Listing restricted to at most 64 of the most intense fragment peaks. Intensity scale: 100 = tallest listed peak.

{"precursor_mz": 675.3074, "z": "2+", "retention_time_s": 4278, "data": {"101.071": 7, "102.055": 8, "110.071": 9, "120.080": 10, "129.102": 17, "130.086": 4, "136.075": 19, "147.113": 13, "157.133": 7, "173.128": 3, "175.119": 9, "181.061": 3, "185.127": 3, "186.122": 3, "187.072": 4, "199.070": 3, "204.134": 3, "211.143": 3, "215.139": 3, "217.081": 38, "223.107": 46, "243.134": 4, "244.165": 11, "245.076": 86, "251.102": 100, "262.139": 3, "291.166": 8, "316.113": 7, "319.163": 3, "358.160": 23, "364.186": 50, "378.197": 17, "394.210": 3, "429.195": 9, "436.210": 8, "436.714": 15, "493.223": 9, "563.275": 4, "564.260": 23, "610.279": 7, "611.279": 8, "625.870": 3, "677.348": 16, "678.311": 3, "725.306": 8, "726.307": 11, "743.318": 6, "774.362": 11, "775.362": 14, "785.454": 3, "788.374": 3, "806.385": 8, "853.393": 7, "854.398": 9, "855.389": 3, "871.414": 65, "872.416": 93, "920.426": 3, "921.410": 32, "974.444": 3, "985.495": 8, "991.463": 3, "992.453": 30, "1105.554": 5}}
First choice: DELADEIAN(+0.98)SSGK (0.99)
Mods: deamidation on N9
Chemical formula: C54H88N14O26
Precursor error: +0.6 ppm
Matched intensity: 38%
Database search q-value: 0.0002
Organism: Mus musculus
Neutral mass: 1348.600 Da
Stretches of unproven order: D1-E2
Interpreted peaks: 102.055 (Imm-E) | 129.102 (y1-H2O) | 130.086 (y1-NH3) | 147.113 (y1) | 186.122 (y2-H2O) | 204.134 (y2) | 217.081 (a2) | 245.076 (b2) | 291.166 (y3) | 316.113 (internal ADE) | 358.160 (b3) | 378.197 (y4) | 429.195 (b4) | 493.223 (y5) | 564.260 (y6) | 677.348 (y7) | 788.374 (y8-H2O) | 806.385 (y8) | 921.410 (y9) | 974.444 (y10-H2O) | 992.453 (y10)

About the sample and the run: Sample from Mus musculus. Sample conditions: strain: Pkd1 flox/flox; Pax8rtTA; TetOCre; material: primary kidney cell culture; extract: anti-Anks3 immunoprecipitate, 75 kDa gel band. Protease: trypsin. Spectra were acquired on Q Exactive Plus.